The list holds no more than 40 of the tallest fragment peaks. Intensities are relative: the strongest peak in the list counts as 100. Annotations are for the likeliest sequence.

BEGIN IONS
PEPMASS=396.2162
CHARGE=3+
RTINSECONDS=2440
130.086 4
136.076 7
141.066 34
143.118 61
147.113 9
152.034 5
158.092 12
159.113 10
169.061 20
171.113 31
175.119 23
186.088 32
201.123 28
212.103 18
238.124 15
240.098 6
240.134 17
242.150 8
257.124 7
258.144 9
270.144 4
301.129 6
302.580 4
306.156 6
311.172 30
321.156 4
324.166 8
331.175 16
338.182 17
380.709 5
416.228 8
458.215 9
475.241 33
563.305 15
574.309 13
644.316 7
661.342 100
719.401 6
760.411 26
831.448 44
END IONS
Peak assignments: 175.119 -> y1; 338.182 -> y2; 475.241 -> y3; 238.124 -> y3 2+; 574.309 -> y4; 661.342 -> y5; 331.175 -> y5 2+; 760.411 -> y6; 380.709 -> y6 2+; 831.448 -> y7; 416.228 -> y7 2+; 186.088 -> b2; 257.124 -> b3; 321.156 -> y2-NH3; 458.215 -> y3-NH3; 644.316 -> y5-NH3; 169.061 -> b2-NH3; 240.098 -> b3-NH3; 158.092 -> a2; 143.118 -> int AV-CO; 171.113 -> int AV; 240.134 -> int AVS-H2O; 242.150 -> int AVA; 258.144 -> int AVS; 301.129 -> int HY; 306.156 -> int SVH-H2O; 324.166 -> int SVH; 136.076 -> imm(Y)
First choice: ANAVAVSVHYR
Confidence in the match: 99%
Formula: C52H83N17O15
Precursor error: +1.1 ppm
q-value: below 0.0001
Source protein: Gibberellin receptor GID1L2 (KK1_020579, A0A151UAN3)
Position in protein: 165-175

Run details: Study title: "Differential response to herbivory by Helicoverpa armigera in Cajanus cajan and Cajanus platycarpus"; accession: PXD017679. The sample originates from Cajanus cajan. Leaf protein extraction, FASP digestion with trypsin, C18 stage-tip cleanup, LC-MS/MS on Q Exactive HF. Experimental condition: material: leaf. Peptides were generated by digestion with trypsin. Measured on Q Exactive HF.